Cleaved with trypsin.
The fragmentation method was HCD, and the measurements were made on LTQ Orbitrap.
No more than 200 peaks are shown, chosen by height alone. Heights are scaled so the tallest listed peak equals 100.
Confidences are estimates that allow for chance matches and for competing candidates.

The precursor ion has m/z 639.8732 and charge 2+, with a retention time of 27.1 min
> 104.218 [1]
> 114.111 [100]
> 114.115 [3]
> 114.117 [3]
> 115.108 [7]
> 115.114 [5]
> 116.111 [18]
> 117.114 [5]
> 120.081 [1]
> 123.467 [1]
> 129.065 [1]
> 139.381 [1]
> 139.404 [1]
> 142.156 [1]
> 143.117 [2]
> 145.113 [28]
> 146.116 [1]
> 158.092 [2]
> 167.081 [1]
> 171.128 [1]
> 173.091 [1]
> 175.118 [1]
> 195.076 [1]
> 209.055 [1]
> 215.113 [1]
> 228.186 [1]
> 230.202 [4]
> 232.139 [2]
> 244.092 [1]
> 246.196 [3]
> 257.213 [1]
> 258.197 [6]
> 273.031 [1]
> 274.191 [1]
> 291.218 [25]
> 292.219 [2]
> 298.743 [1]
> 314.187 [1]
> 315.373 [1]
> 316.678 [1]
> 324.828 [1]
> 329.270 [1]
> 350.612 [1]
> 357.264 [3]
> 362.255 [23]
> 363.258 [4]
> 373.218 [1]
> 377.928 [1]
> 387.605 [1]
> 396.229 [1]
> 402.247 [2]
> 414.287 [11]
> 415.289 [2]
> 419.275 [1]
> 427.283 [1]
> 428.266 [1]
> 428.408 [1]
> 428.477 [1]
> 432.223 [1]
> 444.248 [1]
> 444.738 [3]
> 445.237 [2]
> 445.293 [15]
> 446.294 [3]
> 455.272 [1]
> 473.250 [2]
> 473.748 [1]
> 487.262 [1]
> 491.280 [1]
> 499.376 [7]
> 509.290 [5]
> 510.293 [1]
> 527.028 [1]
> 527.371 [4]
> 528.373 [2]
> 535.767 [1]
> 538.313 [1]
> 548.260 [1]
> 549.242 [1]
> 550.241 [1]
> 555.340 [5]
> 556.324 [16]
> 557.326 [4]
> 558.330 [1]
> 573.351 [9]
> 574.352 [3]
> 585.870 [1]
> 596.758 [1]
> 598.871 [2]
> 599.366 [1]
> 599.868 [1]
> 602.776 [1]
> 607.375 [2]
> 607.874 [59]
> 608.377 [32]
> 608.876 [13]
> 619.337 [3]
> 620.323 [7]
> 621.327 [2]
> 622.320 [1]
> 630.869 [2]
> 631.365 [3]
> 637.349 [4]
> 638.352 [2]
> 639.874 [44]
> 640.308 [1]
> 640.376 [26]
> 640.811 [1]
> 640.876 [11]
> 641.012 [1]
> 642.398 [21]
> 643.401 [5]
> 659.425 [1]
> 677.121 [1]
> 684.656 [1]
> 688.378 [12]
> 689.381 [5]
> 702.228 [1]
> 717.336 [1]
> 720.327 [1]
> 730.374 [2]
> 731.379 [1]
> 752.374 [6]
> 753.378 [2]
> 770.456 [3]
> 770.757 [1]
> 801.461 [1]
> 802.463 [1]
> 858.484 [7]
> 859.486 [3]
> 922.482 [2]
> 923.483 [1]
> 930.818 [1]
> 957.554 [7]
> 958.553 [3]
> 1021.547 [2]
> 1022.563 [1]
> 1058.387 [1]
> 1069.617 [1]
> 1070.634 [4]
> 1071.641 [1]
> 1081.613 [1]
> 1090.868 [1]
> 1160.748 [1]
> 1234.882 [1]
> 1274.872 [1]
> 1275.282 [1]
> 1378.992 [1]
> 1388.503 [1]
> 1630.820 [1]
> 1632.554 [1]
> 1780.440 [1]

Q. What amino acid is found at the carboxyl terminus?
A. Lysine, i.e. K.

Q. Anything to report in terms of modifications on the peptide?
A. Yes. Modification(s): an iTRAQ 4-plex tag on the N-terminus, oxidation on M7 and an iTRAQ 4-plex tag on K9.

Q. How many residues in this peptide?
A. It contains 9 residues.

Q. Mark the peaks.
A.
mz,ion
291.22,y1 +K[+144.1021]
362.26,y2 +A
509.29,y3 +M[+15.9949]
637.35,y4 +Q
752.37,y5 +D
922.48,y7 +GL
1021.55,y8 +V
258.20,b1 +[+144.1021]-I
357.26,b2 +V
414.29,b3 +G
527.37,b4 +L
642.40,b5 +D
770.46,b6 +Q
274.19,y1-NH3
445.29,y3-CH4SO
491.28,y3-H2O
573.35,y4-CH4SO
619.34,y4-H2O
620.32,y4-NH3
688.38,y5-CH4SO
801.46,y6-CH4SO
858.48,y7-CH4SO
957.55,y8-CH4SO
230.20,a1
329.27,a2
499.38,a4
607.87,parent-CH4SO^2
630.87,parent-H2O^2
631.37,parent-NH3^2
639.87,parent^2
114.11,tag reporter
114.12,tag reporter
114.12,tag reporter
115.11,tag reporter
115.11,tag reporter
116.11,tag reporter
117.11,tag reporter
292.22,y1 isotope
363.26,y2 isotope
415.29,b3 isotope
446.29,y3-CH4SO isotope
510.29,y3 isotope
528.37,b4 isotope
574.35,y4-CH4SO isotope
608.38,parent-CH4SO^2 isotope
608.88,parent-CH4SO^2 2nd isotope
621.33,y4-NH3 isotope
638.35,y4 isotope
640.38,parent^2 isotope
640.88,parent^2 2nd isotope
643.40,b5 isotope
689.38,y5-CH4SO isotope
753.38,y5 isotope
802.46,y6-CH4SO isotope
859.49,y7-CH4SO isotope
923.48,y7 isotope
958.55,y8-CH4SO isotope

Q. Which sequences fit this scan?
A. [+144.1021]-IVGLDQM[+15.9949]AK[+144.1021] 0.99

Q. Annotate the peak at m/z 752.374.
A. m/z 752.374 = y5; the last 5 residues (DQMAK), charge 1+.

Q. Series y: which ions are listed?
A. y1, y2, y3, y4, y5, y7 and y8.

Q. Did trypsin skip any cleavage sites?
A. There are none.

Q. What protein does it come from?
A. Myosin-11 (MYH11, P35749), residues 625 to 633.